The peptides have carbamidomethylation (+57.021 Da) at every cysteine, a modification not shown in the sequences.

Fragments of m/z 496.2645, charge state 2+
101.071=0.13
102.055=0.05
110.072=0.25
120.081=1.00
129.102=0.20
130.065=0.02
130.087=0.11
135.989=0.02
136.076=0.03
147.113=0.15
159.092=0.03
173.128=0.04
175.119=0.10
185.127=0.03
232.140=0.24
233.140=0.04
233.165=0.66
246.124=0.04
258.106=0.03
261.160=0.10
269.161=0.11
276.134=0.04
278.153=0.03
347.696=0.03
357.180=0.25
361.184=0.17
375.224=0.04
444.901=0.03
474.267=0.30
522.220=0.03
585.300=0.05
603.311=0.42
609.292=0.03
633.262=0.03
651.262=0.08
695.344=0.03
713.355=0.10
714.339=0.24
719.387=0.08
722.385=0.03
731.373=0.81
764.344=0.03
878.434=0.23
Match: LFQELDAR
Posterior probability: 99%
Chemical formula: C44H70N12O14 | Monoisotopic mass: 990.5134 Da | Error: +1.0 ppm | Bonds covered: 6 of 7 | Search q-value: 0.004
Marked peaks:
101.071=0.13 imm Q
102.055=0.05 imm E
110.072=0.25 unassigned
120.081=1.00 imm F
129.102=0.20 unassigned
130.065=0.02 unassigned
130.087=0.11 unassigned
135.989=0.02 unassigned
136.076=0.03 unassigned
147.113=0.15 unassigned
159.092=0.03 unassigned
173.128=0.04 unassigned
175.119=0.10 y(1)
185.127=0.03 unassigned
232.140=0.24 unassigned
233.140=0.04 unassigned
233.165=0.66 a(2)
246.124=0.04 unassigned
258.106=0.03 internal QE
261.160=0.10 b(2)
269.161=0.11 unassigned
276.134=0.04 internal FQ
278.153=0.03 unassigned
347.696=0.03 unassigned
357.180=0.25 y(6)-H2O^2
361.184=0.17 y(3)
375.224=0.04 unassigned
444.901=0.03 unassigned
474.267=0.30 y(4)
522.220=0.03 unassigned
585.300=0.05 y(5)-H2O
603.311=0.42 y(5)
609.292=0.03 unassigned
633.262=0.03 unassigned
651.262=0.08 unassigned
695.344=0.03 unassigned
713.355=0.10 y(6)-H2O
714.339=0.24 y(6)-NH3
719.387=0.08 unassigned
722.385=0.03 unassigned
731.373=0.81 y(6)
764.344=0.03 unassigned
878.434=0.23 y(7)

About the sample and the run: enzyme=trypsin. Instrument used: Q Exactive.